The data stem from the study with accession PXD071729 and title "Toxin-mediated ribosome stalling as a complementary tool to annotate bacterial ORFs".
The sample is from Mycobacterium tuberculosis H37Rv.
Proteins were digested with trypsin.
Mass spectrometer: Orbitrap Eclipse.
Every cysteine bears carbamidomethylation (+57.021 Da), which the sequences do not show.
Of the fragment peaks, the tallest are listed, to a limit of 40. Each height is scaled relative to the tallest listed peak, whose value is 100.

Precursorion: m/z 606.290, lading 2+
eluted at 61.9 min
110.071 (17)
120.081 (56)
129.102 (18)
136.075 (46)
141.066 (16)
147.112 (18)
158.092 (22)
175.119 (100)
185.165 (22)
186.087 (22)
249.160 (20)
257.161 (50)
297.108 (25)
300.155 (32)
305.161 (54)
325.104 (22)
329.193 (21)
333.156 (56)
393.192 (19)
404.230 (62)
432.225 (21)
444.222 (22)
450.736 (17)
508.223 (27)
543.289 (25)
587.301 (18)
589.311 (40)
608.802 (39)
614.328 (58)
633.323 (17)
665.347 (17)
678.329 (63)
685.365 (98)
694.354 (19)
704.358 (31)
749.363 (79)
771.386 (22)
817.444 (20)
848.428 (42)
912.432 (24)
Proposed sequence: ADLYAAVDAM[Oxidation]R
Probability correct: 0.99
Chemical formula: C51H82N14O18S | Theoretical neutral mass: 1210.5652 Da | Backbone bonds with an ion: 6 of 10 | Protein match: Conserved protein (Rv2237A, I6XDU8) | Protein positions: 48-58 | Species: Mycobacterium tuberculosis | Stretches of unproven order: A1-L3, A6-V7, A9-M10
Fragment assignments: 175.119 [y1]; 685.365 [y7-CH4SO]; 749.363 [y7]; 678.329 [y6]; 614.328 [y6-CH4SO]; 136.075 [immonium Y]; 848.428 [y8-CH4SO]; 300.155 [b3]; 704.358 [b7]; 508.223 [y4]; 543.289 [y5-CH4SO]; 912.432 [y8]; 158.092 [y1-NH3]; 444.222 [y4-CH4SO]; 329.193 [y3-CH4SO]; 393.192 [y3]